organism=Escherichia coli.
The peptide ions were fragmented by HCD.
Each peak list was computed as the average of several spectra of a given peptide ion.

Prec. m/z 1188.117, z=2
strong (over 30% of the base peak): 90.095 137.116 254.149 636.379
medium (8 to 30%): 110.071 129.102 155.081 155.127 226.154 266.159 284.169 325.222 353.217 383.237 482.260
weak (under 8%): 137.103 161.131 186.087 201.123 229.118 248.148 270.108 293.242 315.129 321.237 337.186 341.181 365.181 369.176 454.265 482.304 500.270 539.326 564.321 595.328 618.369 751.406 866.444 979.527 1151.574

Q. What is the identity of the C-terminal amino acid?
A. Residue: lysine (K).

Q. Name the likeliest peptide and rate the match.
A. K(+8.01)IAAGDTSNLGDTSTLADPGVVEK(+8.01)
Conf.: very strong

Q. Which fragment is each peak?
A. y1-H2O 137.116, PG internal 155.081, y1 155.127, VE-CO internal 201.123, VE internal 229.118, PGV internal 254.149, y2-H2O 266.159, DPG internal 270.108, y2 284.169, a3 293.242, AAGD internal 315.129, b3 321.237, PGVV internal 353.217, DPGV internal 369.176, y3 383.237, PGVVE internal 482.260, y4 482.304, y5 539.326, b6 564.321, y6-H2O 618.369, y6 636.379, y7 751.406, b9 866.444, b10 979.527, b12 1151.574

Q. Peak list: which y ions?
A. y1, y2, y3, y4, y5, y6 and y7.

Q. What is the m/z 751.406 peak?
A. m/z 751.406 = y7; the last 7 residues (DPGVVEK), charge 1+.